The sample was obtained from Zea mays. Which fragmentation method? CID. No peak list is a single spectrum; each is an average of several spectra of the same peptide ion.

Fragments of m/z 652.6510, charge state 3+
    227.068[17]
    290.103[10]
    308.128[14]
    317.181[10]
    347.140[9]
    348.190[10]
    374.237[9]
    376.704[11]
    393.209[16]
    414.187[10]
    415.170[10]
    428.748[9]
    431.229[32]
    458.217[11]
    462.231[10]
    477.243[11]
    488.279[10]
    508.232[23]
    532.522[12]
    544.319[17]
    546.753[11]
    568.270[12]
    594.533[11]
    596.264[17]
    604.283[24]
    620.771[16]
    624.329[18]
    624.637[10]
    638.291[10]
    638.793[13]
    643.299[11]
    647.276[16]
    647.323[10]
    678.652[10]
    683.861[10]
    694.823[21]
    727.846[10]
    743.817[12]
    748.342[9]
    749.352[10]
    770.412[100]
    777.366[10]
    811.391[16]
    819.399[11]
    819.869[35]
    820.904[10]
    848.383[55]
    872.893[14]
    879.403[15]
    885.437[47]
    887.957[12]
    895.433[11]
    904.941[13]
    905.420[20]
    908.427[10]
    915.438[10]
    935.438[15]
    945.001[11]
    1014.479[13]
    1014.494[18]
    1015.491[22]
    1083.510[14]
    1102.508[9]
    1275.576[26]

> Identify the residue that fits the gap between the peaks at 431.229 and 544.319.
Peak-to-peak difference 113.090; matches leucine or isoleucine (L/I), residue mass 113.084.

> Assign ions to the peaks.
ion	m/z
y3 +HFK	431.229
y4 +I	544.319
y6 +PE	770.412
y7 +D	885.437
y8 +E	1014.494
y11 +SSS	1275.576
y11++	638.291
y12++ +L	694.823
y14++ +SY	819.869
y15++ +G	848.383
y16++ +L	904.941
b5	568.270
b16++	905.420
y6-H2O++	376.704
y9-H2O	1083.510
y14-NH3++	811.391
int PEIH	477.243
y11++ 13C	638.793
y8 13C	1015.491

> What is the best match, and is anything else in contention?
FLGSYLSSSEDPEIHFK
Conf.: confident, 99%